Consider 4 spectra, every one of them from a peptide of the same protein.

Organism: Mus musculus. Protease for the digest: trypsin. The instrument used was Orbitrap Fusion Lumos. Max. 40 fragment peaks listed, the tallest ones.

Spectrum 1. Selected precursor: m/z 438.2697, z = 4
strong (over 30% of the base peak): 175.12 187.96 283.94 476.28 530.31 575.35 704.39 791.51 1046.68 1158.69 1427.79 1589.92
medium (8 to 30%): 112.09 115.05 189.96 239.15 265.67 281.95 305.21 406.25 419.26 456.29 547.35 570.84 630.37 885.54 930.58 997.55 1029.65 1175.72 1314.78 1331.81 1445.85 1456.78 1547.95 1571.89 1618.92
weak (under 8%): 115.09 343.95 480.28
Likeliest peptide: [+304.2071]-NGVEVRPSK[+304.2071]R
Estimated probability: 0.99
Fragment matches:
m/z 112.09: imm(R-NH3)
m/z 175.12: y1
m/z 305.21: tag ion
m/z 419.26: b1
m/z 476.28: b2
m/z 480.28: b6++
m/z 547.35: a3
m/z 575.35: b3
m/z 704.39: b4
m/z 791.51: y4
m/z 930.58: y5-NH3
m/z 1029.65: y6-NH3
m/z 1046.68: y6
m/z 1158.69: y7-NH3
m/z 1175.72: y7
m/z 1314.78: y9-NH3
m/z 1331.81: y9

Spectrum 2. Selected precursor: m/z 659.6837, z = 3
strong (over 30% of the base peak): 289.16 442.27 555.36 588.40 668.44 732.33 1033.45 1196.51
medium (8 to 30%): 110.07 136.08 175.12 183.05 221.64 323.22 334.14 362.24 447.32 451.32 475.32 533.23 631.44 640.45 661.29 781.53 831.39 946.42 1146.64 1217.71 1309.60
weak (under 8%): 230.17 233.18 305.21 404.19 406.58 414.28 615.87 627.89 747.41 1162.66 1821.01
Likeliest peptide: [+304.2071]-HILIYSDVAQEDGGR
Estimated probability: 0.99
Fragment matches:
m/z 110.07: imm(H)
m/z 136.08: imm(Y)
m/z 175.12: y1
m/z 221.64: b1++
m/z 289.16: y3
m/z 305.21: tag ion
m/z 404.19: y4
m/z 414.28: a1
m/z 442.27: b1
m/z 533.23: y5
m/z 555.36: b2
m/z 640.45: a3
m/z 661.29: y6
m/z 668.44: b3
m/z 732.33: y7
m/z 781.53: b4
m/z 831.39: y8
m/z 946.42: y9
m/z 1033.45: y10
m/z 1146.64: b7
m/z 1196.51: y11
m/z 1309.60: y12

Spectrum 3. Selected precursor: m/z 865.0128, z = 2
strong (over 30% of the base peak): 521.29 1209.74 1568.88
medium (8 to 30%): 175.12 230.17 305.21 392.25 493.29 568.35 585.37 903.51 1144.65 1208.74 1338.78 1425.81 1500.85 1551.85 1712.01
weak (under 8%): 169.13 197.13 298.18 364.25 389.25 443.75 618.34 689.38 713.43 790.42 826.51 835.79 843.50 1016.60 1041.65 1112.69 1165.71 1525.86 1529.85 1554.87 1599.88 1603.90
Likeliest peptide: [+304.2071]-SEPATLLQPVTIR
Estimated probability: 0.99
Fragment matches:
m/z 169.13: int PV-CO
m/z 175.12: y1
m/z 197.13: int PV
m/z 298.18: int PVT
m/z 305.21: tag ion
m/z 364.25: a1
m/z 389.25: y3
m/z 392.25: b1
m/z 493.29: a2
m/z 521.29: b2
m/z 568.35: y5-NH3
m/z 585.37: y5
m/z 618.34: b3
m/z 689.38: b4
m/z 713.43: y6
m/z 790.42: b5
m/z 826.51: y7
m/z 903.51: b6
m/z 1016.60: b7
m/z 1144.65: b8
m/z 1208.74: y11

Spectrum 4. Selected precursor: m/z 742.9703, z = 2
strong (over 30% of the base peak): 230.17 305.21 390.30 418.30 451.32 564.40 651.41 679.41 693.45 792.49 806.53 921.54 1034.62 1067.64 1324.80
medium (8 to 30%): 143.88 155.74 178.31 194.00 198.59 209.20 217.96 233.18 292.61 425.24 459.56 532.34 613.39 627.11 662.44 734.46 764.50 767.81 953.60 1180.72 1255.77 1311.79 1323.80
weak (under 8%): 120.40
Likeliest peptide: [+304.2071]-LNFLEIK[+304.2071]
Estimated probability: 0.99
Fragment matches:
m/z 305.21: tag ion
m/z 390.30: a1
m/z 418.30: b1
m/z 451.32: y1
m/z 532.34: b2
m/z 564.40: y2
m/z 651.41: a3
m/z 679.41: b3
m/z 693.45: y3
m/z 734.46: prec-NH3++
m/z 764.50: a4
m/z 792.49: b4
m/z 806.53: y4
m/z 921.54: b5
m/z 953.60: y5
m/z 1034.62: b6
m/z 1067.64: y6

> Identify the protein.
Myosin-binding protein C, fast-type (Mybpc2, Q5XKE0).

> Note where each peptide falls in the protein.
HILIYSDVAQEDGGR (399-413), NGVEVRPSKR (469-478), LNFLEIK (518-524), SEPATLLQPVTIR (815-827).

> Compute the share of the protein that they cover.
Coverage = 45/1136 residues = 4%.